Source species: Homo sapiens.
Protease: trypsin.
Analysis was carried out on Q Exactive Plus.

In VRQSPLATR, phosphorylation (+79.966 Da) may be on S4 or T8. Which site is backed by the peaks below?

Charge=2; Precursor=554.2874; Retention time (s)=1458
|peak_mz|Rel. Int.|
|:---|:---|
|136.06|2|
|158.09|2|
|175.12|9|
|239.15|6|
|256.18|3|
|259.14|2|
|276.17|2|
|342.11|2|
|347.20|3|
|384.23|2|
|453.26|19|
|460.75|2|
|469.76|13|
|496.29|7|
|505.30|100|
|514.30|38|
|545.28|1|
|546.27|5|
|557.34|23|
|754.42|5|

Ion(s) y2 at 276.17, y3 at 347.20 and y5 at 557.34: match for S4, no match for T8. It sits on S4: VRQS[Phospho]PLATR.

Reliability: 99%
Peaks accounted for:
ion	m/z
y1 +R	175.12
y2 +T	276.17
y3 +A	347.20
y5 +PL	557.34
b2 +VR	256.18
b3 +Q	384.23
y1-NH3	158.09
y2-NH3	259.14
y7-H3PO4	754.42
b2-NH3	239.15
b4-H3PO4	453.26
p-H3PO4++	505.30
p-H2O++	545.28